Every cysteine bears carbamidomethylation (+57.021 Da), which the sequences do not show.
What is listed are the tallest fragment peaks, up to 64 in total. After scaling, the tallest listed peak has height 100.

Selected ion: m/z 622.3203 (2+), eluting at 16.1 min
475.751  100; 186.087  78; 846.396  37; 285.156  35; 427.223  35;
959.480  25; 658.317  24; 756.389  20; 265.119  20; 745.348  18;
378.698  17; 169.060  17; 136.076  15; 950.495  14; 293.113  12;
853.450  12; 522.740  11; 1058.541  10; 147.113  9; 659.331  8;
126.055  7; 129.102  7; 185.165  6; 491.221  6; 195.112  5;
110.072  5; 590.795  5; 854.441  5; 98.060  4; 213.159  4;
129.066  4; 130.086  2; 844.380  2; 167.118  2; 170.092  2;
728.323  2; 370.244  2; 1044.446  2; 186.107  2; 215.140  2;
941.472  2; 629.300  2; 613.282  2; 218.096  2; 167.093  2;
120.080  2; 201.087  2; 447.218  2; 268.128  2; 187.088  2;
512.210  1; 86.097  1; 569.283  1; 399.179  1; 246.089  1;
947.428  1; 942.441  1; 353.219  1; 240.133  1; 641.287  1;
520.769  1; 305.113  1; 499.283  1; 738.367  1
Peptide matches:
1) GQVLTSPNGQDK	99%
PTMs: none | Elemental formula: C51H86N16O20 | Calculated monoisotopic mass: 1242.6204 Da | Mass error: +4.5 ppm | Matched intensity: 47% | Bonds covered: 8 of 11 | Source protein: Succinate dehydrogenase [ubiquinone] flavoprotein subunit, mitochondrial (PSYICH_LOCUS6849, A0A9P0CTY8) | Precursor neutral mass: 1242.626 Da
What each peak is:
imm L/I: 86.10
y1-H2O: 129.10
y1-NH3: 130.09
y1: 147.11
b2-NH3: 169.06
internal VL-CO: 185.17
b2: 186.09
b2 isotope: 187.09
internal VL: 213.16
internal LT: 215.14
b3-NH3: 268.13
b3: 285.16
y4: 447.22
b5: 499.28
internal PNGQD: 512.21
y10-H2O++: 520.77
y6-NH3: 641.29
y6: 658.32
y7-NH3: 728.32
y7: 745.35
y8: 846.40
b9: 854.44
y9-H2O: 941.47
y9: 959.48
y10: 1058.54

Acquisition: Biological source: Psylliodes chrysocephalus. Sample conditions: material: whole body, adult females (pool of 4). The peptides result from digestion with trypsin. These are HCD spectra acquired on Q Exactive.